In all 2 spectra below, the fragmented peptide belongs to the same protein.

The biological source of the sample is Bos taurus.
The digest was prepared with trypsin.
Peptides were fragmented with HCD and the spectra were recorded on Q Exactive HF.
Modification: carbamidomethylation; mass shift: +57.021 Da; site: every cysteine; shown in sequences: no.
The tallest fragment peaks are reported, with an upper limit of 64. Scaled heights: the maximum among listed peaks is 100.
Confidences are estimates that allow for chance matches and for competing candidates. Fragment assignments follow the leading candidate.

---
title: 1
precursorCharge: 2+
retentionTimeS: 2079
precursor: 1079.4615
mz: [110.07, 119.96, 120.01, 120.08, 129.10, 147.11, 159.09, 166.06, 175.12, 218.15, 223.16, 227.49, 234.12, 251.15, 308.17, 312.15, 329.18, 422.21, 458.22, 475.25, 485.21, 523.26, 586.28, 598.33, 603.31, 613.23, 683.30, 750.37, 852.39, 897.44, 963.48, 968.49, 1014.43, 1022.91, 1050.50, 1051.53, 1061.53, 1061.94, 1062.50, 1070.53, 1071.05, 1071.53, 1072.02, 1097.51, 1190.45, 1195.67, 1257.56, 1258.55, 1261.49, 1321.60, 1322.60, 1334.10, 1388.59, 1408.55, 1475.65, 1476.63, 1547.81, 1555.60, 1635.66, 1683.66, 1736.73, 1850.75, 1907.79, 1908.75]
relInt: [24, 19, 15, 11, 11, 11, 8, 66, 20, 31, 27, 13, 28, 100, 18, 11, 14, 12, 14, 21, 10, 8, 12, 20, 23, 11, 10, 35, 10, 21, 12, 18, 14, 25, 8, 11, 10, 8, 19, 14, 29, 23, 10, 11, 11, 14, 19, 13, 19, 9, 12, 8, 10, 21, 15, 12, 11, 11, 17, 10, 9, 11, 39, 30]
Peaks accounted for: 110.07 [immonium H], 120.08 [immonium F], 129.10 [y1-H2O], 147.11 [y1], 218.15 [y2], 223.16 [a2], 251.15 [b2], 308.17 [b3], 329.18 [y3-H2O], 422.21 [b4], 458.22 [y4-NH3], 475.25 [y4], 523.26 [b5], 586.28 [y5-NH3], 603.31 [y5], 683.30 [b6], 750.37 [y6], 897.44 [y7], 968.49 [y8], 1022.91 [y17++], 1097.51 [y9], 1190.45 [b10], 1257.56 [y10], 1261.49 [b11], 1388.59 [y11], 1408.55 [b12], 1475.65 [y12], 1555.60 [b13], 1635.66 [y13], 1683.66 [b14], 1736.73 [y14], 1850.75 [y15], 1907.79 [y16]
Potential peptides:
- IHGNTCSMCEAFFQQEAK: firm

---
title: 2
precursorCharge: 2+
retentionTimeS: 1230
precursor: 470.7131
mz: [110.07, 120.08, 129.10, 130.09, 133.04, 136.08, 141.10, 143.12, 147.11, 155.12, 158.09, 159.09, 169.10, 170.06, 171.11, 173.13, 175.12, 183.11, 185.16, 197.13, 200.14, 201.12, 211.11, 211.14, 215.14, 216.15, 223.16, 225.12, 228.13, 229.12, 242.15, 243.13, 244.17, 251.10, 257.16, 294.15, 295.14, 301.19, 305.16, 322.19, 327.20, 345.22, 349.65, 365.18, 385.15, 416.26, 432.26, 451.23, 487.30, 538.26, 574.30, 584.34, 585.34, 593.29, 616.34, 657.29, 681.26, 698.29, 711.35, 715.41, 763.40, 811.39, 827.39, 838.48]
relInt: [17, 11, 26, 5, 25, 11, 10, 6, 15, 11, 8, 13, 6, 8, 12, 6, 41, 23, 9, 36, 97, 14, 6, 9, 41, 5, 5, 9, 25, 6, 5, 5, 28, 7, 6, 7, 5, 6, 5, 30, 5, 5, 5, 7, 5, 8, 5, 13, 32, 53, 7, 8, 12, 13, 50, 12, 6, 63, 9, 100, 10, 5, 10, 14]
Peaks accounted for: 120.08 [immonium F], 133.04 [immonium C(cam)], 158.09 [y1-NH3], 175.12 [y1], 215.14 [a2], 225.12 [b2-H2O], 243.13 [b2], 305.16 [y2-NH3], 322.19 [y2], 349.65 [y5++], 385.15 [b3-H2O], 451.23 [y3], 538.26 [y4], 681.26 [y5-NH3], 698.29 [y5]
Potential peptides:
- ELCSEFR: firm

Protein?
SPINK5 protein (SPINK5, A6QQG1).

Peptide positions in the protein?
ELCSEFR (429-435), IHGNTCSMCEAFFQQEAK (602-619).

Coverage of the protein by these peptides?
Coverage: 25 of 1091 residues, 2%.